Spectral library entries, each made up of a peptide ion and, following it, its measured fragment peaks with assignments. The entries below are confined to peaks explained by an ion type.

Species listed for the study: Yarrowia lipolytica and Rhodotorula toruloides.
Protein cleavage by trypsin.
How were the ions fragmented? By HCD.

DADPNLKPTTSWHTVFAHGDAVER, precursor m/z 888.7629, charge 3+
110.070 13 immonium H
175.118 9 y1
184.107 4 int PN-CO
187.070 6 b2
212.102 20 int PN
302.098 4 b3
325.186 12 int PNL
392.191 4 y7++
440.214 4 int DPNL
453.281 7 int PNLK
474.267 17 y4
513.193 6 b5
601.297 5 y11++
626.278 19 b6
646.315 17 y6
669.828 6 y12++
732.349 8 b13++
773.868 10 b14-H2O++
782.874 9 b14++
783.372 30 y7
788.398 40 y21+++
788.734 100 y21+++ iso1
823.398 9 b15-H2O++
832.406 5 b15++
854.409 19 y8
882.766 13 parent-H2O+++
883.094 39 parent-NH3+++
946.955 11 y17-H2O++
955.958 71 y17++
1001.476 32 y9
1020.005 15 y18++
1020.507 26 y18++ iso1
1100.544 20 y10
1182.098 5 y21++
1201.592 25 y11
1338.654 7 y12
Match confidence: 0.99

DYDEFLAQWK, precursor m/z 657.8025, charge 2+
120.080 6 immonium F
136.075 14 immonium Y
147.112 9 y1
159.091 8 immonium W
245.076 14 int DE
251.102 100 a2
279.097 22 b2
333.192 23 y2
392.145 8 int DEF
394.127 21 b3
444.225 9 y3-NH3
461.250 12 y3
523.167 7 b4
532.288 32 y4
645.372 30 y5
792.440 38 y6
921.481 25 y7
1036.509 71 y8
Match confidence: 0.99

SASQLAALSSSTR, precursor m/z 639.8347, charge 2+
131.080 8 a2
157.107 3 y1-H2O
159.075 10 b2
175.118 7 y1
198.086 2 int SQ-H2O
216.097 17 int SQ
228.096 3 b3-H2O
246.106 3 b3
311.171 3 int SQL-H2O
329.181 5 int SQL
356.155 13 b4-H2O
363.198 3 y3
374.166 10 b4
400.217 2 int ASQL
450.229 10 y4
459.253 4 a5
469.238 7 b5-H2O
470.224 5 b5-NH3
487.250 10 b5
508.279 5 y10-H2O++
537.261 36 y5
540.277 5 b6-H2O
551.794 3 y11-H2O++
552.285 3 y11-NH3++
558.285 5 b6
560.802 2 y11++
611.309 3 b7-H2O
629.324 6 b7
630.833 17 parent-H2O++
650.345 33 y6
721.382 57 y7
742.409 3 b8
792.419 100 y8
905.502 47 y9
1033.562 5 y10
1120.598 6 y11
Match confidence: 0.99

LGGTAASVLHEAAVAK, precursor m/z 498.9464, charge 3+
129.101 8 y1-H2O
130.085 6 y1-NH3
143.117 15 a2
147.111 11 y1
171.111 20 b2
200.138 26 a3
201.086 6 int EA
216.097 12 int GGT
218.148 14 y2
228.133 14 b3
363.197 10 y7++
419.742 6 y8++
492.937 7 parent-H2O+++
512.792 8 y10++
548.313 23 y11++
583.831 27 y12++
588.330 12 y6
634.358 21 y13++
639.344 7 b14++
653.864 7 y14-H2O++
662.864 36 y14++
682.370 27 y15-H2O++
691.374 100 y15++
725.393 19 y7
838.476 20 y8
937.538 6 y9
1024.582 18 y10
1095.620 12 y11
Match confidence: 0.99